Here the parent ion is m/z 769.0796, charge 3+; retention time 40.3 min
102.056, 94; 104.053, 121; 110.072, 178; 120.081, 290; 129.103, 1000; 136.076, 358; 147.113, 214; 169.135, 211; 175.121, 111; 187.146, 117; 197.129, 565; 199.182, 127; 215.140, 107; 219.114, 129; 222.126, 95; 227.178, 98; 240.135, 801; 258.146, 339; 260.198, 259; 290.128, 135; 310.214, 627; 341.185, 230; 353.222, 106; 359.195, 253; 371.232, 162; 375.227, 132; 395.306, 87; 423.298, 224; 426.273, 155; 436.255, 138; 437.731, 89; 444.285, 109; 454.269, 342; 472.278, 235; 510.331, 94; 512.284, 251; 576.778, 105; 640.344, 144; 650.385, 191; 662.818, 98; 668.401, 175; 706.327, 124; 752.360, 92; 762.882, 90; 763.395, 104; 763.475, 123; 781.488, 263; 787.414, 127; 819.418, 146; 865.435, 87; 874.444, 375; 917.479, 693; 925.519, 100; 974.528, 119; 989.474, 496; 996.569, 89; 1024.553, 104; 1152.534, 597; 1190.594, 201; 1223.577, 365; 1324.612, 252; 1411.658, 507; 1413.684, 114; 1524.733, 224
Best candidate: EKTLPVILSTAYDSFQHDLK
How sure: 99%
Elemental formula: C105H165N25O33; Theoretical neutral mass: 2304.2002 Da; Precursor error: +7.3 ppm; Matched intensity: 86%; Measured neutral mass: 2304.217 Da
Matched peaks: 102.056 a1+; 110.072 immonium H; 120.081 immonium F; 129.103 y1-H2O+; 136.076 immonium Y; 147.113 y1+; 169.135 PV-CO internal; 187.146 TL-CO internal; 197.129 PV internal; 199.182 IL-CO internal; 215.140 TL internal; 227.178 IL internal; 240.135 b2-H2O+; 258.146 b2+; 260.198 y2+; 310.214 LPV internal; 341.185 b3-H2O+; 359.195 b3+; 375.227 y3+; 423.298 LPVI internal; 437.731 y7++; 444.285 a4+; 454.269 b4-H2O+; 472.278 b4+; 510.331 PVILS internal; 512.284 y4+; 576.778 y9++; 640.344 y5+; 650.385 b6-H2O+; 662.818 y11++; 668.401 b6+; 706.327 y12++; 762.882 y13++; 763.395 precursor-NH3+++; 763.475 b7-H2O+; 781.488 b7+; 787.414 y6+; 819.418 y14++; 874.444 y7+; 917.479 y16++; 989.474 y8+; 1024.553 y18++; 1152.534 y9+; 1223.577 y10+; 1324.612 y11+; 1411.658 y12+; 1524.733 y13+

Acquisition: The study covers Nitratidesulfovibrio vulgaris str. Hildenborough and Methanococcus maripaludis S2. Experimental condition: material: whole cells; medium: CCMA medium, anaerobic, 37 °C; time: stationary phase. Protease used: trypsin. Spectra were recorded on Orbitrap Exploris 480 using HCD fragmentation.